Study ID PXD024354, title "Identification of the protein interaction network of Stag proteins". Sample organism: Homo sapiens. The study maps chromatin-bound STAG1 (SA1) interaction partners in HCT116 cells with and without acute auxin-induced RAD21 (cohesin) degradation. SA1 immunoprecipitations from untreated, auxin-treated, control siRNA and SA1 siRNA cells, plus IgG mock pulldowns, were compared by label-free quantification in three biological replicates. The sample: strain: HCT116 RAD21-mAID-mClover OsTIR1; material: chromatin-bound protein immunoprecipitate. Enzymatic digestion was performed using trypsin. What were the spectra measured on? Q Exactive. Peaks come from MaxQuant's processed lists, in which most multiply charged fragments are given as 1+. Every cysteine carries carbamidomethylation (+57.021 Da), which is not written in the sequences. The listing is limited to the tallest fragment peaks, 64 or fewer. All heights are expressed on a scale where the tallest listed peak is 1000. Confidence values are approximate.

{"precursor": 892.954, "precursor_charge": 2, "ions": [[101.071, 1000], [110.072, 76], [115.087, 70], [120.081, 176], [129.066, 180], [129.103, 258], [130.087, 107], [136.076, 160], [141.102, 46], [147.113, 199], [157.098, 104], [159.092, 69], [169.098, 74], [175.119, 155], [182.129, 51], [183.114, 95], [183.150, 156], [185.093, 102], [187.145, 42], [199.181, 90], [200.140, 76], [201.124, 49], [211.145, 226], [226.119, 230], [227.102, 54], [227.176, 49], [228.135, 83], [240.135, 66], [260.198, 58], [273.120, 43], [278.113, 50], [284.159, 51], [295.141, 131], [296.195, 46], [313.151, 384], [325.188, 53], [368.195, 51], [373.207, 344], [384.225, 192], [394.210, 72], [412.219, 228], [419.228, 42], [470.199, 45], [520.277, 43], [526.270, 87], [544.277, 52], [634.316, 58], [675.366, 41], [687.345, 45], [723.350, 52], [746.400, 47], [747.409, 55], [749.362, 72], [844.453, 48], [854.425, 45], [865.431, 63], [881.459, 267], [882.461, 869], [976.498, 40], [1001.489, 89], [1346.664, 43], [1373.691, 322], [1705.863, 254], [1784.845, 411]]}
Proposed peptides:
  SPQVPAAQQMLNFPEK (very high)
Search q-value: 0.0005 | Protein match: SWI/SNF complex subunit SMARCC1 (SMARCC1, Q92922) | Residues: 573-588 | Taxon: Homo sapiens | Order not fixed by the main ion series: S1-P2, P5-M10, P14-E15
Marked peaks:
101.071 imm Q
313.151 b3
373.207 y3
1373.691 y12
129.103 y1-18
412.219 b4
147.113 y1
384.225 a4
120.081 imm F
295.141 b3-18
130.087 y1-17
157.098 a2
185.093 b2
394.210 b4-18
240.135 internal PAA
634.316 y5
747.409 y6
325.188 internal PQV
368.195 internal PAAQ
687.345 y12^2+
520.277 y4